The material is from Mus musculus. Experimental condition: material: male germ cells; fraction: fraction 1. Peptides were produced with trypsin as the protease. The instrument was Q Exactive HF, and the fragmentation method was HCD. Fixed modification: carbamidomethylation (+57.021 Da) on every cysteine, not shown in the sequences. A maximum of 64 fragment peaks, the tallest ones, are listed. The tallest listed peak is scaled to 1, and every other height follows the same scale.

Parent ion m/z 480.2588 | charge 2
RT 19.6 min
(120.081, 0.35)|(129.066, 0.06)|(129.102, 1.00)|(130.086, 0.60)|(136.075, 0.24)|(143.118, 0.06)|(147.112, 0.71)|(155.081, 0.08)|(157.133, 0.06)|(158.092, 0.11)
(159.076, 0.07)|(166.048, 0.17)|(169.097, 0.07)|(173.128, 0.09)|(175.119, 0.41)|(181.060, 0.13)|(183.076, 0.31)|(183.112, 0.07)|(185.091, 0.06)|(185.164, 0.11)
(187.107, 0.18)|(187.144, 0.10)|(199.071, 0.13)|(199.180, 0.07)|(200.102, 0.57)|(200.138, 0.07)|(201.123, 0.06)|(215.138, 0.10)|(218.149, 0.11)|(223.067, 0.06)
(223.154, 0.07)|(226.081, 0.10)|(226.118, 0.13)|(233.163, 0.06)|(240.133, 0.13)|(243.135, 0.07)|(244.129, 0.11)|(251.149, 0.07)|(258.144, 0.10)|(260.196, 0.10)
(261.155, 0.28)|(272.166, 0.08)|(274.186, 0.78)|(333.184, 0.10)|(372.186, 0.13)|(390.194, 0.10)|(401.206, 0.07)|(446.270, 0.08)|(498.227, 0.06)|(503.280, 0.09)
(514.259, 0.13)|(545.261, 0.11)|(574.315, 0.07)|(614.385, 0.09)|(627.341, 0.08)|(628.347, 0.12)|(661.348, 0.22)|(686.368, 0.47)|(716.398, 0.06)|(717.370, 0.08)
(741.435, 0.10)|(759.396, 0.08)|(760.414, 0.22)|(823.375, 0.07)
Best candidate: AQVSALENK, 99%
Modifications: none
Molecular formula: C40H70N12O15
Bond coverage: 7 of 8
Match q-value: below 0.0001
Neutral mass: 958.503 Da
Stretches of unproven order: A1-Q2
Matched peaks: 129.102 [y1-H2O] | 130.086 [y1-NH3] | 147.112 [y1] | 183.076 [b2-NH3] | 200.102 [b2] | 240.133 [internal VSA-H2O] | 243.135 [y4-H2O(2+)] | 244.129 [y2-NH3] | 258.144 [internal VSA] | 261.155 [y2] | 372.186 [y3-H2O] | 390.194 [y3] | 503.280 [y4] | 574.315 [y5] | 661.348 [y6] | 760.414 [y7]